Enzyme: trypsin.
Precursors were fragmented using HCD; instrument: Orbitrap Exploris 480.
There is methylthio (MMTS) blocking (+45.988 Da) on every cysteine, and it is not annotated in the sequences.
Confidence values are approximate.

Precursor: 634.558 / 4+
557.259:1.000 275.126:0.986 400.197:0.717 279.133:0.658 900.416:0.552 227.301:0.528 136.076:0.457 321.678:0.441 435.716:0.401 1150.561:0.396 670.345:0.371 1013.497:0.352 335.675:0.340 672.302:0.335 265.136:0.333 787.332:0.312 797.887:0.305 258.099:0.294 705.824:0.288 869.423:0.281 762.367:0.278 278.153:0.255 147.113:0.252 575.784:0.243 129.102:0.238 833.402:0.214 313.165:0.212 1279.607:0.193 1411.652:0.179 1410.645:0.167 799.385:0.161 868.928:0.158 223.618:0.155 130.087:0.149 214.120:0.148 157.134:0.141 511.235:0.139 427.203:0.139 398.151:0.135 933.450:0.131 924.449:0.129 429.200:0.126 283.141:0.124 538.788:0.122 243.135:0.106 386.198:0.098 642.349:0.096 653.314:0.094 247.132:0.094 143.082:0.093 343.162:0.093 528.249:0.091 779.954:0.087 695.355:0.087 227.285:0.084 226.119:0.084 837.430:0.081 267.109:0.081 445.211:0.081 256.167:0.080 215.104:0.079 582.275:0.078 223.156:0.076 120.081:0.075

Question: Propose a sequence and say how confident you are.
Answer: HHPGQIEAAAIMEHILDGSSYMK (prob. 0.99)

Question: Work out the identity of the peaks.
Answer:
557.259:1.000[b5] 275.126:0.986[b2] 400.197:0.717[b7^2+] 279.133:0.658[b5^2+] 900.416:0.552[y8] 227.301:0.528[unassigned] 136.076:0.457[Y immonium] 321.678:0.441[unassigned] 435.716:0.401[b8^2+] 1150.561:0.396[y10] 670.345:0.371[b6] 1013.497:0.352[y9] 335.675:0.340[b6^2+] 672.302:0.335[y6] 265.136:0.333[unassigned] 787.332:0.312[y7] 797.887:0.305[y14^2+] 258.099:0.294[unassigned] 705.824:0.288[y12^2+] 869.423:0.281[y16^2+ iso1] 762.367:0.278[y13^2+] 278.153:0.255[y2] 147.113:0.252[y1] 575.784:0.243[y10^2+] 129.102:0.238[y1-H2O] 833.402:0.214[y15^2+] 313.165:0.212[unassigned] 1279.607:0.193[y11] 1411.652:0.179[y12 iso1] 1410.645:0.167[y12] 799.385:0.161[b7] 868.928:0.158[y16^2+] 223.618:0.155[unassigned] 130.087:0.149[y1-NH3] 214.120:0.148[AAA internal] 157.134:0.141[unassigned] 511.235:0.139[IMEH internal] 427.203:0.139[y11^3+] 398.151:0.135[MEH internal] 933.450:0.131[y17^2+] 924.449:0.129[unassigned] 429.200:0.126[b4] 283.141:0.124[PGQ internal] 538.788:0.122[unassigned] 243.135:0.106[IE internal] 386.198:0.098[unassigned] 642.349:0.096[a6] 653.314:0.094[b6-NH3] 247.132:0.094[a2] 143.082:0.093[AA internal] 343.162:0.093[EAAA internal] 528.249:0.091[y4] 779.954:0.087[unassigned] 695.355:0.087[unassigned] 227.285:0.084[unassigned] 226.119:0.084[unassigned] 837.430:0.081[unassigned] 267.109:0.081[EH internal] 445.211:0.081[AIME internal] 256.167:0.080[AAI internal] 215.104:0.079[b4^2+] 582.275:0.078[unassigned] 223.156:0.076[unassigned] 120.081:0.075[unassigned]

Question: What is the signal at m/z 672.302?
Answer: m/z 672.302 is labelled y6, which refers to the last 6 residues (GSSYMK), charge 1+.

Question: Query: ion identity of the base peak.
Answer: The signal at m/z 557.259 corresponds to b5, namely the first 5 residues (HHPGQ), charge 1+.

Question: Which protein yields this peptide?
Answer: Phenylalanine ammonia-lyase 2 (PAL2, P45724), residues 311 to 333; number of other genes with the same peptide: 3.

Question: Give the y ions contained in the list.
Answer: y1, y2, y4, y6, y7, y8, y9, y10, y11, y12, y13, y14, y15, y16 and y17.